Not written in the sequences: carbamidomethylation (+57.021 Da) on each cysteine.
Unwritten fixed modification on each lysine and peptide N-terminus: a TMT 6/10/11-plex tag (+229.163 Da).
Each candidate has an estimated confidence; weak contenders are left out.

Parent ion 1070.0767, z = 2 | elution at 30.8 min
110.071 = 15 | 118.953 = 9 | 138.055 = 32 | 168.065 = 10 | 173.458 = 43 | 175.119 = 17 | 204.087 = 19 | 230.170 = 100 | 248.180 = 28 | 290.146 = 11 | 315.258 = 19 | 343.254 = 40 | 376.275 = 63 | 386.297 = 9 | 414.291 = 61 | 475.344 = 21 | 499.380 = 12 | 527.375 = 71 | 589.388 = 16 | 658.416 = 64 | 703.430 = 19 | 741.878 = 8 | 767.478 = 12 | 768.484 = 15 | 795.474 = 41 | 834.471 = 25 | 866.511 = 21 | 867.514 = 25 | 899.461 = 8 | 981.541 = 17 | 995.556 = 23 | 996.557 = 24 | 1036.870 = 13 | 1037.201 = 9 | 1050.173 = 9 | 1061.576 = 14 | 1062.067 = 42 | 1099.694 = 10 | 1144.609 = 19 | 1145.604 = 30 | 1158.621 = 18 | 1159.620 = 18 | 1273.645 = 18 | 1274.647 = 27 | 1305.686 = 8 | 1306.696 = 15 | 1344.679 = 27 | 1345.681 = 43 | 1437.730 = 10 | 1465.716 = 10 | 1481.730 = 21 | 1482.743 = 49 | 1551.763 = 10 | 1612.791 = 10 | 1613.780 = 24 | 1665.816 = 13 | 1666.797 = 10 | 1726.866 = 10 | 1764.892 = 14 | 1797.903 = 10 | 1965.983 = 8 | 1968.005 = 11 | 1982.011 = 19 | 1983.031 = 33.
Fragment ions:
m/z 110.071: immonium H
m/z 230.170: tag ion
m/z 315.258: a1
m/z 343.254: b1
m/z 376.275: y1
m/z 386.297: a2
m/z 414.291: b2
m/z 475.344: y2
m/z 499.380: a3
m/z 527.375: b3
m/z 589.388: y3
m/z 658.416: b4
m/z 703.430: y4
m/z 767.478: a5
m/z 795.474: b5
m/z 834.471: y5
m/z 866.511: b6
m/z 981.541: y6
m/z 995.556: b7
m/z 996.557: b7+i
m/z 1144.609: y7
m/z 1158.621: b8
m/z 1159.620: b8+i
m/z 1273.645: y8
m/z 1274.647: y8+i
m/z 1305.686: b9
m/z 1344.679: y9
m/z 1345.681: y9+i
m/z 1481.730: y10
m/z 1612.791: y11
Possible sequences:
1. LALMHAEYFMNNVK - secure, 99%
Mods: only the fixed ones
Elemental formula: C92[13C]8H157N21[15N]2O24S2
Mass error: -1.6 ppm
Matched intensity: 60%
From protein: Kelch-like protein 10 (KLHL10, Q6JEL2)
Residues: 231-244
Precursor neutral mass: 2138.139 Da

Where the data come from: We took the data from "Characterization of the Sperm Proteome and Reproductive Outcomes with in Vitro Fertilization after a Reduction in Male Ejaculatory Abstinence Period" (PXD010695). Organism(s): Homo sapiens. Recorded for this sample: material: sperm from semen; clinical group: normal. Digestion was done with trypsin. Fragmentation by HCD; spectra measured on Orbitrap Fusion.